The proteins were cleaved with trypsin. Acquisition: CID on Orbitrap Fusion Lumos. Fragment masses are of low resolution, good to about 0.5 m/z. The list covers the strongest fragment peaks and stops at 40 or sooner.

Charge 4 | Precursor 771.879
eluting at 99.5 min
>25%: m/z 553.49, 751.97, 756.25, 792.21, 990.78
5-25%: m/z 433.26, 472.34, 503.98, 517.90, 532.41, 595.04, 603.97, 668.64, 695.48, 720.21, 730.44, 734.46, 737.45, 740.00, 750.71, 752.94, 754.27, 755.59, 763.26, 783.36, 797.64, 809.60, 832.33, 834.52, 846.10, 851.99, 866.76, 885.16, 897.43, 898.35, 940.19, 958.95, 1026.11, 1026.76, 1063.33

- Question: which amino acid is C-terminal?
  The residue is lysine (K).

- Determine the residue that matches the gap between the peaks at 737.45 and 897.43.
  Between the peaks lies a gap of 159.98, matching cysteine (C) with carbamidomethylation, for which the residue mass is 160.03.

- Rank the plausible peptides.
  [TMT6plex]-FC[Carbamidomethyl]SLC[Carbamidomethyl]HATFNDPVM[Oxidation]AQQHYVGK[TMT6plex]
ID confidence: 99%

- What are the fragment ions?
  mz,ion
433.26,y(2)+
517.90,b(6)++
532.41,y(3)+
553.49,b(7)++
603.97,b(8)++
695.48,y(4)+
734.46,b(10)++
737.45,b(4)+
751.97,y(11)++
792.21,b(11)++
797.64,b(18)+++
809.60,y(12)++
851.99,b(19)+++
866.76,y(13)++
897.43,b(5)+
898.35,b(5)+ isotope
940.19,y(14)++
990.78,y(15)++
1026.11,y(16)++
1063.33,b(16)++

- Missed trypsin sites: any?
  Zero missed sites.